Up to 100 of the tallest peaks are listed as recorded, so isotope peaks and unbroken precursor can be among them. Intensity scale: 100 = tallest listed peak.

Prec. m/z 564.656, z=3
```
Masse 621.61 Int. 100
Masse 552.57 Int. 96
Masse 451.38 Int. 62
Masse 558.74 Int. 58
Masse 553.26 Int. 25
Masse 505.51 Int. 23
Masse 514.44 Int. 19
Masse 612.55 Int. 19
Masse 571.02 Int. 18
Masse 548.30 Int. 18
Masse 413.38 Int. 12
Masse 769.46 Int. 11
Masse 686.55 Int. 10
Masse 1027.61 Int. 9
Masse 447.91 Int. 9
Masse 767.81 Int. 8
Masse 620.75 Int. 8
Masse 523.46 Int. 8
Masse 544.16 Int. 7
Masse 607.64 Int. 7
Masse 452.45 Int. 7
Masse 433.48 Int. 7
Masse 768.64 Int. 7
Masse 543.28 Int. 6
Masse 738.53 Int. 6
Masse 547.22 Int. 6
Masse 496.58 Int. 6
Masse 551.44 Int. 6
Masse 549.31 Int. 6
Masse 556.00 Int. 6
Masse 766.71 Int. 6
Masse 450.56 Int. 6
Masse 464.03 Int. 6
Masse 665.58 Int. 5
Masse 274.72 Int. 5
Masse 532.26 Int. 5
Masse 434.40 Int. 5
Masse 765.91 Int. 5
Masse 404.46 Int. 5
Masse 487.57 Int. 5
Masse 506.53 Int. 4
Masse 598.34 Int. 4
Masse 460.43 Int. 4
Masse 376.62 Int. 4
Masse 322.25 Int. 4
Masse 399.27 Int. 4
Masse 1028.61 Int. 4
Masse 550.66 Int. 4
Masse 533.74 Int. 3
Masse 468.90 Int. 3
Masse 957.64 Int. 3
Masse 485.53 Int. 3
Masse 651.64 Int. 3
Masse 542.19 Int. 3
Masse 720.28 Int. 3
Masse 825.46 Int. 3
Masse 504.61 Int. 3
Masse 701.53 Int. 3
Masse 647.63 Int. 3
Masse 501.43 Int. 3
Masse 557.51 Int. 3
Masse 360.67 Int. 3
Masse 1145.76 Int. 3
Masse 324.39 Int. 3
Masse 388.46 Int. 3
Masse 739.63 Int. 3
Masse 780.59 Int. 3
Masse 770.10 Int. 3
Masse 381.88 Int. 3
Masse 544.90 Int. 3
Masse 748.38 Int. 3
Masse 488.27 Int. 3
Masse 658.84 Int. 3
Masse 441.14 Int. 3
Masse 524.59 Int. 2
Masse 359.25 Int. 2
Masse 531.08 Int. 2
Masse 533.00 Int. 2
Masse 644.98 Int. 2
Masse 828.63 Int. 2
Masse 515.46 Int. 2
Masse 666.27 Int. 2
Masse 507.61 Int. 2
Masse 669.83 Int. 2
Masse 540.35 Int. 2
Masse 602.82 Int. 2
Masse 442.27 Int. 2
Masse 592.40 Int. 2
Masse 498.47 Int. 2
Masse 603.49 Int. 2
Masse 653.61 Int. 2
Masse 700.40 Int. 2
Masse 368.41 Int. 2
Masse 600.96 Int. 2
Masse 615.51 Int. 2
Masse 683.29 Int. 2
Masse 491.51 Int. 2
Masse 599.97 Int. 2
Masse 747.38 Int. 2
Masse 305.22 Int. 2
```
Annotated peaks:
b5²⁺ 413.38
b6-H2O²⁺ 447.91
y1 451.38
y1 M+1 452.45
b7-H2O²⁺ or b2-H2O 505.51
b7²⁺ 514.44
b2 523.46
b2 M+1 524.59
y2 552.57
p-H2O³⁺ 558.74
b8²⁺ 571.02
b3-H2O 592.40
b9-H2O²⁺ 612.55
b9²⁺ 621.61
y3 665.58
b4 738.53
b4 M+1 739.63
y4 780.59
b5 825.46
b7 1027.61
b7 M+1 1028.61
Peptide matches:
#1 [TMTpro]-AFSQSSDLTK[TMTpro], probability 99%
Modified residues: a TMTpro tag on the N-terminus and a TMTpro tag on K10 | Chemical formula: C62[13C]14H124N14[15N]4O24 | Calculated monoisotopic mass: 1690.9387 Da | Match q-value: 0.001 | Measured neutral mass: 1690.946 Da

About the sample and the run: Biological source: Homo sapiens. Sample details: strain: Ramos; material: cells. Proteins were cut into peptides with trypsin. Precursor fragmentation: CID. Fragment m/z values are accurate only to about 0.5.